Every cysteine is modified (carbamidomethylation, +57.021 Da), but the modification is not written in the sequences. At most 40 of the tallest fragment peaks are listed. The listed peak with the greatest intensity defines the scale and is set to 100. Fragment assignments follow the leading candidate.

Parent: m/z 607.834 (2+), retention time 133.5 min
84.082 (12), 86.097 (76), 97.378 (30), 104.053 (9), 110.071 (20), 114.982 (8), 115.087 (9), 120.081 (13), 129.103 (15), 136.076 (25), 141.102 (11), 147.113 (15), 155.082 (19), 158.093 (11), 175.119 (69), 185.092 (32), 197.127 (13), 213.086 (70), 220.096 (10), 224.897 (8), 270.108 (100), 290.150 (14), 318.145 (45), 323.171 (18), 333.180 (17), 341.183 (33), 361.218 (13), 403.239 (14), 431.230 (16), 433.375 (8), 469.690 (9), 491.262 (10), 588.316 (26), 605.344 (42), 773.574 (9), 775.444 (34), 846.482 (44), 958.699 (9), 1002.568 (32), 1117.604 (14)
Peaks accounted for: 175.12 = y1 +R, 605.34 = y5, 775.44 = y7 +GL, 846.48 = y8 +A, 1002.57 = y10 +GV, 1117.60 = y11 +D, 213.09 = b2 +PD, 270.11 = b3 +G, 158.09 = y1-NH3, 491.26 = y4-NH3, 588.32 = y5-NH3, 185.09 = a2, 155.08 = int(PG), 318.15 = int(PGY), 431.23 = int(LPGY), 86.10 = imm L/I, 136.08 = imm Y
First choice: PDGVAGLPGYIR
Assignment confidence: 99%
Competing matches: none
Matched intensity: 68% | Backbone bonds with an ion: 7 of 11 | Peptide ends: one end was not made by the enzyme | Stretches of unproven order: G6-L7, P8-I11

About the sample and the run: Sample: Chlamydomonas reinhardtii. Sample conditions: strain: M32; genotype: wild type; material: isolated cilia. Protease: trypsin. For these measurements the instrument was Q Exactive HF and fragmentation was done by HCD.